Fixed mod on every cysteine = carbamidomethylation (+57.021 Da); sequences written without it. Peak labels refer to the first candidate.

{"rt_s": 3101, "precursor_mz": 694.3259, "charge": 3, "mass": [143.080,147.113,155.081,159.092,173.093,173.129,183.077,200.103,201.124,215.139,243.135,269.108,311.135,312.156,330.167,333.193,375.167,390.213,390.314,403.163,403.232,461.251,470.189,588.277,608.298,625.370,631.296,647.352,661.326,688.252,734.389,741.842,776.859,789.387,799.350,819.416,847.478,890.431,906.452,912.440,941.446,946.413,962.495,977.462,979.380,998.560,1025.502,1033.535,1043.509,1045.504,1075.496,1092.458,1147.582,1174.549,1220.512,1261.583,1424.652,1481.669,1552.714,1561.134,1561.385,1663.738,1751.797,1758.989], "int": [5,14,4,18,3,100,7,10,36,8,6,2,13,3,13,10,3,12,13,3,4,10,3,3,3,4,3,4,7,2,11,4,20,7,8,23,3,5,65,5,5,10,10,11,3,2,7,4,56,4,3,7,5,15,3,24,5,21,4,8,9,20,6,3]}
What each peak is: 147.113 y1 | 159.092 imm. W | 173.129 a2 | 200.103 int. AQ | 201.124 b2 | 215.139 int. LE-28 | 243.135 int. LE | 269.108 int. MH | 312.156 b3-18 | 330.167 b3 | 333.193 y2 | 390.213 y3 | 461.251 y4 | 631.296 y12^2+ | 776.859 y15^2+ | 819.416 y8 | 906.452 y9 | 1025.502 y10-18 | 1043.509 y10 | 1174.549 y11 | 1261.583 y12 | 1424.652 y13 | 1481.669 y14 | 1552.714 y15 | 1663.738 y16-17 | 1751.797 y17
Candidates:
1. SLEAQAGYSMHSGGMLAGWK, 99%
Monoisotopic mass: 2079.9506 Da; Precursor mass error: +2.5 ppm; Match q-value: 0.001; Measured neutral mass: 2079.956 Da; Peptide ends: one end was not made by the enzyme

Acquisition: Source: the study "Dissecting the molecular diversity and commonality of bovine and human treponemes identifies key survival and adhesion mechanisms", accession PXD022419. Proteolytic enzyme: trypsin. MS/MS acquired on Q Exactive.